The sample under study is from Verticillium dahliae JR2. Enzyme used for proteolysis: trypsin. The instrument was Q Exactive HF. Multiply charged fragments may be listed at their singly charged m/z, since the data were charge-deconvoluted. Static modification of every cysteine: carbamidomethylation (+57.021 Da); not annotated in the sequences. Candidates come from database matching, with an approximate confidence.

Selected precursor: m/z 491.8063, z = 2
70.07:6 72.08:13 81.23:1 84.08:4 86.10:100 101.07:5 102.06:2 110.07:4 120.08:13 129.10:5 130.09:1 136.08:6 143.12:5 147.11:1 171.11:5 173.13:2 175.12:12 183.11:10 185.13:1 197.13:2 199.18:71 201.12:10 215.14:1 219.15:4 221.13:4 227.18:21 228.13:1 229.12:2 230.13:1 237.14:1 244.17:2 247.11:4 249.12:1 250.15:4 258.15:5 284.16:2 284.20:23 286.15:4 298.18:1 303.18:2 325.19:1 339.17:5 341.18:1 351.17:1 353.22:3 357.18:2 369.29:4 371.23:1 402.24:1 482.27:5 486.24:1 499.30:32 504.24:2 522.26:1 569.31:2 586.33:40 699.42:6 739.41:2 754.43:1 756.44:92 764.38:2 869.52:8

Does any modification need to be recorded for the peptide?
No modification to report.

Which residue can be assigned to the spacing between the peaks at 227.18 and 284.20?
It works out to 57.02, which fits glycine (G) (residue mass 57.02).

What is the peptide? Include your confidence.
LLGLSPVQR
How sure: very strong

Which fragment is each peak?
ion	m/z
P immonium	70.07
V immonium	72.08
L/I immonium	86.10
Q immonium	101.07
internal LG-CO	143.12
internal LG	171.11
internal LS-CO	173.13
y1	175.12
internal LS-H2O	183.11
internal PV	197.13
a2	199.18
internal LS	201.12
b2	227.18
internal VQ	228.13
y4++	250.15
internal GLS	258.15
internal SPV	284.16
b3	284.20
y2-NH3	286.15
internal LSP	298.18
y2	303.18
internal PVQ	325.19
internal LGLS	371.23
y3	402.24
y4-NH3	482.27
y4	499.30
y5-NH3	569.31
y5	586.33
y6	699.42
y7-NH3	739.41
y7	756.44
y8	869.52

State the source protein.
arginine--tRNA ligase (BJF96_g3252, A0AA45ANG8), residues 630 to 638; number of other genes with the same peptide: 1.

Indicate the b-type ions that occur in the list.
b2 and b3.

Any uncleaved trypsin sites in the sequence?
Count: 0.

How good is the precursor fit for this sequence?
Computed m/z 491.8058, giving +0.9 ppm error.